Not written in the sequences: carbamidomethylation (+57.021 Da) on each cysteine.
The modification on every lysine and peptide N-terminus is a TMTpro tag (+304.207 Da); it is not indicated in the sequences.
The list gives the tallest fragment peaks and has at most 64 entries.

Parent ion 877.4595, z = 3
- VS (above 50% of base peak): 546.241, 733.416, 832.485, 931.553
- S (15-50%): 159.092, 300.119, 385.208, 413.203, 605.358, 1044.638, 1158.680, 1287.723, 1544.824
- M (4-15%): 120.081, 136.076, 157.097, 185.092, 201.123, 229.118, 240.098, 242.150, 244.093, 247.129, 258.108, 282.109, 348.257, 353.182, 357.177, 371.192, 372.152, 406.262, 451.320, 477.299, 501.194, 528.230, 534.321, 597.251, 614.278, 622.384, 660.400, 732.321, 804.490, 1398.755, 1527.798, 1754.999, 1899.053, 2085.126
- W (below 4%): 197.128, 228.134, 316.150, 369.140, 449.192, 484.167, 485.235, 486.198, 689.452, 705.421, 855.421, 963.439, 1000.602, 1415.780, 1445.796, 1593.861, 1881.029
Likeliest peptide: TAGAQVVLNEQELQLWPSDLD - secure, 99%
Formula: C110[13C]7H185N27[15N]2O39; Error: +0.3 ppm; Intensity explained: 88%; Bonds covered: 16 of 20; Protein: 2',3'-cyclic-nucleotide 3'-phosphodiesterase (Cnp, P13233); Precursor neutral mass: 2629.357 Da
Fragment matches: int. PS-CO at 157.097, Imm-W at 159.092, int. PS at 185.092, int. QV at 228.134, y2-H2O at 229.118, int. EQ-H2O at 240.098, int. LQ at 242.150, int. NE at 244.093, y2 at 247.129, int. EQ at 258.108, int. PSD-H2O at 282.109, int. PSD at 300.119, int. SDL at 316.150, int. QEL-H2O at 353.182, int. LNE at 357.177, int. QEL at 371.192, int. NEQ at 372.152, b1 at 406.262, int. PSDL at 413.203, y4 at 449.192, b2 at 477.299, int. LNEQ at 485.235, int. WPSD at 486.198, int. NEQE at 501.194, y5-H2O at 528.230, b3 at 534.321, y5 at 546.241, b4 at 605.358, a5 at 705.421, y6 at 732.321, b5 at 733.416, a6 at 804.490, b6 at 832.485, b7 at 931.553, b8 at 1044.638, b9 at 1158.680, b10 at 1287.723, b11-NH3 at 1398.755, b11 at 1415.780, b12-NH3 at 1527.798, b12 at 1544.824, b15-H2O at 1881.029, b15 at 1899.053, b16 at 2085.126

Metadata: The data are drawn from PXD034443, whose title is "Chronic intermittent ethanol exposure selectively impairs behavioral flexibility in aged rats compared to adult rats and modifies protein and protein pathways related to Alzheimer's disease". In terms of species, the sample is from Rattus norvegicus. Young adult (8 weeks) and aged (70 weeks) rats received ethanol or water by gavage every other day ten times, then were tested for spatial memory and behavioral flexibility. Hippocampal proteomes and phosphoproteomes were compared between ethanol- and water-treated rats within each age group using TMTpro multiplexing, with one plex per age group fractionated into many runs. The sample: material: hippocampus; time: aged (70 weeks old at start); tmt mix: ethanol gavage and water gavage rats; fraction: 23. Digestion enzyme: trypsin. Acquired on Q Exactive HF.